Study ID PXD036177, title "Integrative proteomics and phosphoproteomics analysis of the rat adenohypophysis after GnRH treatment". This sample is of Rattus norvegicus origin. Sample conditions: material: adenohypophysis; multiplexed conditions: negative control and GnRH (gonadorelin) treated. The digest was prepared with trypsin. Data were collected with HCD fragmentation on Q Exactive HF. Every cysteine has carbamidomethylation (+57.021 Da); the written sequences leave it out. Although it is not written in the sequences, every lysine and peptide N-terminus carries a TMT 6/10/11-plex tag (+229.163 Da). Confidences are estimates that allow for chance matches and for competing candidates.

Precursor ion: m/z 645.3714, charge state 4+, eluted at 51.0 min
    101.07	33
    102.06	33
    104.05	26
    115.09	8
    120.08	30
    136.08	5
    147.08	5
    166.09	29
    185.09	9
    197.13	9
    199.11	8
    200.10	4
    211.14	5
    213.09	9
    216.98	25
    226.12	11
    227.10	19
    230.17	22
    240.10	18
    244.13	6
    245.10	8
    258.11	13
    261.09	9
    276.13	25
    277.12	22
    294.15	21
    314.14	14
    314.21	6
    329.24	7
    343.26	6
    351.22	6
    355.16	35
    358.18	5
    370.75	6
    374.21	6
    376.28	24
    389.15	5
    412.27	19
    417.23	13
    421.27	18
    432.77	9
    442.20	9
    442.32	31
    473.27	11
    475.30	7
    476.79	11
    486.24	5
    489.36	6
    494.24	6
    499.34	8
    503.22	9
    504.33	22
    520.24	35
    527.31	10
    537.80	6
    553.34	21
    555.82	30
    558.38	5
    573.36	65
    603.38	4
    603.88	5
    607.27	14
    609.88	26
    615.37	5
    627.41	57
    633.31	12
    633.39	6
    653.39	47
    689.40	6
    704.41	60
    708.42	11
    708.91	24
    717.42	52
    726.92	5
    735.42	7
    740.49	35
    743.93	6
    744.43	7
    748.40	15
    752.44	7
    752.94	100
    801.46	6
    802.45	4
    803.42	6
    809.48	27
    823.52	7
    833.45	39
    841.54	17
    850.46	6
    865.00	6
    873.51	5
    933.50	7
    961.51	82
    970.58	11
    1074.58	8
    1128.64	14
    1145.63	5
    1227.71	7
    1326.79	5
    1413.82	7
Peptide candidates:
  LVMMEQIAQSLKDEQK: 99%
Explained intensity: 52%
Bond coverage: 14 of 15
Observed mass: 2577.456 Da
Matched peaks: immonium Q (101.07), immonium E (102.06), immonium M (104.05), AQ internal (200.10), whole tag (230.17), EQ-H2O internal (240.10), EQ internal (258.11), ME internal (261.09), b1 (343.26), y1 (376.28), MEQ internal (389.15), b2 (442.32), y2 (504.33), y5 2+ (553.34), SLK internal (558.38), b3 (573.36), y6 2+ (609.88), y3-H2O (615.37), y7 2+ (653.39), b4 (704.41), y8-H2O 2+ (708.42), y8-NH3 2+ (708.91), y8 2+ (717.42), y9-H2O 2+ (743.93), y9-NH3 2+ (744.43), y4 (748.40), y9 2+ (752.94), y10 2+ (809.48), b5 (833.45), y11-NH3 2+ (865.00), y11 2+ (873.51), b6 (961.51), b7 (1074.58), b8 (1145.63)